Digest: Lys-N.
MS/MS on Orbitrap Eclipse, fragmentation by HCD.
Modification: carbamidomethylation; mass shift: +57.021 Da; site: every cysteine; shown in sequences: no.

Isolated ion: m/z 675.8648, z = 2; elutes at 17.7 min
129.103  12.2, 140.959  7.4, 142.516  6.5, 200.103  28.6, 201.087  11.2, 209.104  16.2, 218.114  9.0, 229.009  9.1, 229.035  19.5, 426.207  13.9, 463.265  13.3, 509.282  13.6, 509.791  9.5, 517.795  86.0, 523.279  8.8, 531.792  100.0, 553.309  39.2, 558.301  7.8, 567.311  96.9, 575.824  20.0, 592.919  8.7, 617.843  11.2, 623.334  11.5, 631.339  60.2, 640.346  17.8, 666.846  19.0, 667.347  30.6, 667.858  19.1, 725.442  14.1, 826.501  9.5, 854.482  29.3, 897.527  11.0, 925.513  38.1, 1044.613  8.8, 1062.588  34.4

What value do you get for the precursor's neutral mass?
Take the m/z, subtract 1.00728, multiply what remains by 2, and you get 1349.715 Da.

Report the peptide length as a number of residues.
12 amino acid residues.

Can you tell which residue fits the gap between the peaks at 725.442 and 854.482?
The step is 129.040; glutamate (E) has residue mass 129.043 and matches it.

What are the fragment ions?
[(218.11, "y2 +QA"), (426.21, "y4 +HA"), (725.44, "b6"), (854.48, "b7 +E"), (925.51, "b8 +A"), (463.27, "b8++"), (1062.59, "b9 +H"), (531.79, "b9++"), (567.31, "b10++ +A"), (631.34, "b11++ +Q"), (200.10, "y2-H2O"), (201.09, "y2-NH3"), (523.28, "b9-NH3++"), (558.30, "b10-H2O++"), (897.53, "a8"), (667.35, "parent-NH3++"), (209.10, "internal AH")]

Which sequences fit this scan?
KQRQLAEAHAQA
Confidence: 0.99

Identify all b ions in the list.
b6, b7, b8, b9, b10 and b11.

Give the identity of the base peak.
m/z 531.792 represents b9++, namely the first 9 residues (KQRQLAEAH), charge 2+.